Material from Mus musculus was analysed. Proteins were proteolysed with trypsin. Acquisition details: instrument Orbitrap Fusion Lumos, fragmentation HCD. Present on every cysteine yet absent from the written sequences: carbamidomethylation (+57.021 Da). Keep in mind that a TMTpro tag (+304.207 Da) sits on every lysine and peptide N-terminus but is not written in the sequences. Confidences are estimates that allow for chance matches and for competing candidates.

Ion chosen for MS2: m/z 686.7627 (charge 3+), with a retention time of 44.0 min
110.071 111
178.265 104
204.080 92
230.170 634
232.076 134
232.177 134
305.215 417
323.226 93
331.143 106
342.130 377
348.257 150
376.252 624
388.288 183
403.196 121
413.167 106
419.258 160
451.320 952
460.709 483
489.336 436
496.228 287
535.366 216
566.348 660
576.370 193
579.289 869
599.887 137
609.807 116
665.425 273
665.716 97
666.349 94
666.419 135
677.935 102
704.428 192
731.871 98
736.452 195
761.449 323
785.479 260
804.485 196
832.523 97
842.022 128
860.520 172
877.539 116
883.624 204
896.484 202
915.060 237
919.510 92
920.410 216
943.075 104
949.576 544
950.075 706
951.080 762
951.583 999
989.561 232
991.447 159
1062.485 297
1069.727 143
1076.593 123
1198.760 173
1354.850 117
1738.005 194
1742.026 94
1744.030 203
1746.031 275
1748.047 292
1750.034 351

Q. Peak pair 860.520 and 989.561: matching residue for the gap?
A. Difference 129.041, in line with glutamate (E) (residue mass 129.043).

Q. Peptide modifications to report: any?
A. Modifications to report: none.

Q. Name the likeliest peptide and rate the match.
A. AISQGVESVKK (prob. 0.99)

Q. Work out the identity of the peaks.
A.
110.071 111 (?)
178.265 104 (?)
204.080 92 (?)
230.170 634 (?)
232.076 134 (?)
232.177 134 (?)
305.215 417 (tag ion)
323.226 93 (?)
331.143 106 (?)
342.130 377 (?)
348.257 150 (a1)
376.252 624 (b1)
388.288 183 (?)
403.196 121 (?)
413.167 106 (?)
419.258 160 (?)
451.320 952 (y1)
460.709 483 (?)
489.336 436 (b2)
496.228 287 (?)
535.366 216 (y4++)
566.348 660 (?)
576.370 193 (b3)
579.289 869 (?)
599.887 137 (y5++)
609.807 116 (?)
665.425 273 (?)
665.716 97 (?)
666.349 94 (?)
666.419 135 (?)
677.935 102 (y7++)
704.428 192 (b4)
731.871 98 (?)
736.452 195 (?)
761.449 323 (b5)
785.479 260 (y9++)
804.485 196 (b10++)
832.523 97 (a6)
842.022 128 (y10++)
860.520 172 (b6)
877.539 116 (?)
883.624 204 (y2)
896.484 202 (?)
915.060 237 (?)
919.510 92 (?)
920.410 216 (?)
943.075 104 (?)
949.576 544 (?)
950.075 706 (?)
951.080 762 (?)
951.583 999 (?)
989.561 232 (b7)
991.447 159 (?)
1062.485 297 (?)
1069.727 143 (y4)
1076.593 123 (b8)
1198.760 173 (y5)
1354.850 117 (y7)
1738.005 194 (?)
1742.026 94 (?)
1744.030 203 (?)
1746.031 275 (?)
1748.047 292 (?)
1750.034 351 (?)
Probable co-eluting peptide: NCPEDAAVCAVDK, charge 3, m/z 686.35; its peaks: 566.348 = y2, 579.289 = b2, 736.452 = y4, 896.484 = y5, 920.410 = b5, 991.447 = b6, 1062.485 = b7